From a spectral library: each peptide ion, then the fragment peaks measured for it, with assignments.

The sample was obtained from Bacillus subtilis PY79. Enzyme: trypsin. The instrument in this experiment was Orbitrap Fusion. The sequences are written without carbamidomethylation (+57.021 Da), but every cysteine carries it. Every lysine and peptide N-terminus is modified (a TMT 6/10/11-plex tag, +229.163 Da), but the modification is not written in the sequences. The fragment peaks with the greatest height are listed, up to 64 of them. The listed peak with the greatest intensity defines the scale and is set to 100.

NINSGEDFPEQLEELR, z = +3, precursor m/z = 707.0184
[1255.610,7%]
[1238.595,19%]
[1212.611,10%]
[1106.533,10%] = b8
[1097.588,6%]
[1078.539,6%] = a8
[1013.528,79%] = y8
[959.465,100%] = b7
[942.441,10%] = b7-NH3
[916.475,28%] = y7
[898.464,10%] = y7-H2O
[883.494,7%]
[858.479,7%]
[844.438,13%] = b6
[824.380,6%]
[816.445,7%] = a6
[814.453,20%]
[787.433,29%] = y6
[770.408,9%] = y6-NH3
[715.395,16%] = b5
[701.368,31%]
[698.865,24%]
[698.369,7%] = b5-NH3
[685.875,24%]
[659.374,20%] = y5
[658.373,11%] = b4
[653.868,9%]
[640.362,9%] = b4-H2O
[630.331,13%]
[628.362,15%]
[610.368,11%]
[602.336,8%]
[596.354,5%]
[579.278,11%]
[571.341,27%] = b3
[559.330,6%]
[546.289,11%] = y4
[531.262,6%]
[521.314,14%]
[520.813,6%]
[497.284,26%]
[482.225,9%]
[474.240,13%]
[473.329,7%]
[457.298,22%] = b2
[429.303,10%] = a2
[417.246,9%] = y3
[400.231,6%]
[376.276,20%]
[355.162,16%] = PEQ internal
[353.182,6%]
[344.213,23%] = b1
[288.203,19%] = y2
[259.268,92%]
[248.181,16%]
[230.170,34%] = intact tag
[227.103,13%] = PE internal
[201.123,5%]
[199.108,13%] = PE-CO internal
[178.230,5%]
[175.119,20%] = y1
[136.076,14%]
[120.081,50%] = imm F
[102.055,7%] = imm E
Probability: 99%

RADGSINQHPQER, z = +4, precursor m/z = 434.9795
[1118.482,3%]
[1101.618,5%]
[1008.593,6%]
[943.513,15%] = b7
[930.455,40%]
[925.500,4%] = b7-H2O
[912.443,7%]
[893.566,9%]
[847.512,4%]
[819.517,5%]
[810.470,5%]
[801.481,8%]
[755.381,6%]
[738.355,5%]
[735.441,3%]
[733.535,5%]
[695.441,6%]
[682.457,5%]
[609.311,16%]
[573.377,6%]
[572.337,7%] = b3
[529.275,14%] = y4
[494.283,10%]
[487.309,9%]
[475.268,3%]
[466.286,4%]
[455.319,5%]
[407.224,4%]
[401.272,9%]
[394.176,3%]
[386.262,6%]
[376.277,46%]
[373.277,6%]
[358.699,3%] = b5++
[331.219,23%]
[330.271,4%]
[315.177,4%]
[313.244,21%]
[309.178,3%]
[304.141,3%]
[303.223,9%]
[275.126,8%]
[272.193,3%]
[259.274,59%]
[259.262,62%]
[258.099,4%]
[249.099,5%]
[248.181,24%]
[247.131,3%]
[235.119,8%]
[230.171,100%] = intact tag
[221.104,9%]
[207.088,3%]
[195.077,6%]
[188.160,9%]
[176.160,7%]
[175.119,17%] = y1
[166.061,4%]
[136.076,37%]
[133.043,5%]
[119.049,3%]
[115.087,3%]
[110.071,86%] = imm H
[101.071,5%] = imm Q
Probability: 98%

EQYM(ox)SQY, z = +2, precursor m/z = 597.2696
[971.500,13%]
[920.467,2%]
[884.413,2%] = b5
[856.451,3%]
[820.408,6%] = b5-CH4SO
[802.394,6%]
[797.374,10%] = b4
[792.412,15%]
[785.428,6%]
[784.423,2%]
[751.386,10%]
[733.374,16%] = b4-CH4SO
[705.385,3%]
[650.337,82%] = b3
[622.342,34%] = a3
[599.299,4%]
[565.317,20%]
[530.277,4%]
[519.251,3%]
[501.768,2%]
[495.273,17%]
[493.272,37%]
[489.361,2%]
[487.273,77%] = b2
[463.310,3%]
[459.278,7%] = a2
[410.706,3%]
[410.215,3%]
[401.701,3%]
[387.703,3%]
[376.277,21%]
[376.240,6%]
[375.312,6%]
[359.214,19%] = b1
[345.224,2%]
[345.198,4%]
[333.109,7%]
[331.218,5%] = a1
[317.203,3%]
[293.114,7%] = y2-NH3
[292.130,6%] = y2-H2O
[273.213,3%]
[259.275,79%]
[259.262,100%]
[248.181,78%]
[247.108,6%]
[230.171,38%] = intact tag
[229.071,4%]
[216.098,5%]
[199.071,3%]
[198.087,3%]
[182.081,6%] = y1
[181.061,4%]
[178.236,4%]
[176.160,5%]
[175.119,11%]
[165.055,3%]
[153.066,3%]
[136.076,36%] = imm Y
[120.081,4%]
[110.071,9%]
[105.066,4%]
[102.055,2%] = imm E
[101.071,5%] = imm Q
Probability: 99%

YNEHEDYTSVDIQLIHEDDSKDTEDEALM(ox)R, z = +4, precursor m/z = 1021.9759
[2554.253,4%] = y20-CH4SO
[2439.225,4%] = y19-CH4SO
[2309.116,8%]
[2198.079,10%] = y17-CH4SO
[2084.997,15%] = y16-CH4SO
[2035.913,5%] = y15
[1971.912,38%] = y15-CH4SO
[1953.900,3%]
[1936.909,3%] = b14
[1898.861,3%] = y14
[1834.859,17%] = y14-CH4SO
[1823.834,5%] = b13
[1816.839,4%] = b27-H2O++
[1705.812,10%] = y13-CH4SO
[1695.773,5%] = b12
[1590.771,12%]
[1582.684,50%] = b11
[1564.676,8%] = b11-H2O
[1539.753,3%] = y11
[1475.751,19%] = y11-CH4SO
[1449.651,8%] = b10-H2O
[1432.657,2%]
[1401.597,4%]
[1368.594,7%] = b9
[1350.584,18%] = b9-H2O
[1332.584,21%]
[1306.557,4%]
[1281.562,9%] = b8
[1263.549,22%] = b8-H2O
[1245.534,3%]
[1237.550,4%]
[1180.513,26%] = b7
[1152.518,23%] = a7
[1134.509,3%]
[1056.480,3%]
[1031.464,3%] = y9-CH4SO
[1017.450,100%] = b6
[999.440,5%] = b6-H2O
[916.438,11%] = y8-CH4SO
[905.440,2%]
[902.422,27%] = b5
[874.422,4%] = a5
[773.380,28%] = b4
[745.385,16%] = a4
[686.349,4%] = y6-CH4SO
[636.321,31%] = b3
[608.326,8%] = a3
[571.321,14%] = y5-CH4SO
[509.730,4%]
[507.278,6%] = b2
[497.163,2%] = HEDD internal
[442.278,5%] = y4-CH4SO
[403.184,2%] = TSVD internal
[393.234,3%] = b1
[382.137,3%] = HED internal
[357.178,4%] = DIQ internal
[267.109,4%] = EH internal
[259.267,37%]
[242.150,5%] = IQ internal
[230.171,10%] = intact tag
[201.124,3%]
[175.119,6%] = y1
[136.076,4%] = imm Y
[110.071,17%] = imm H
Probability: 99%

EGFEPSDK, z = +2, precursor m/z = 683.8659
[1347.711,3%]
[1208.598,30%]
[1191.582,5%]
[1190.594,2%]
[1137.566,4%]
[1009.472,4%]
[1008.522,5%] = y7
[991.460,10%] = b7
[951.503,1%] = y6
[948.476,5%]
[943.460,1%]
[926.434,1%]
[876.433,2%] = b6
[851.396,1%]
[804.432,3%] = y5
[798.377,2%]
[789.400,1%] = b5
[786.423,2%] = y5-H2O
[763.406,13%]
[692.349,18%] = b4
[688.422,4%]
[675.390,25%] = y4
[664.353,10%] = a4
[650.320,1%]
[620.350,4%]
[578.337,2%] = y3
[563.305,9%] = b3
[535.310,9%] = a3
[518.261,3%]
[517.264,2%]
[491.305,6%] = y2
[473.331,7%]
[473.294,1%] = y2-H2O
[472.235,4%]
[459.259,1%]
[453.222,2%]
[416.236,5%] = b2
[408.206,2%]
[376.277,21%] = y1
[359.214,8%] = b1
[331.219,5%] = a1
[330.271,1%]
[315.265,1%]
[313.245,2%]
[304.163,1%]
[287.136,1%]
[259.274,100%]
[248.182,5%]
[244.094,1%]
[230.171,37%] = intact tag
[212.104,2%]
[211.145,1%]
[204.087,1%]
[199.108,1%]
[188.160,4%]
[186.077,1%]
[184.109,2%]
[176.160,5%]
[175.119,4%]
[168.066,5%]
[138.055,19%]
[136.076,5%]
[120.081,3%] = imm F
[110.072,5%]
Probability: 99%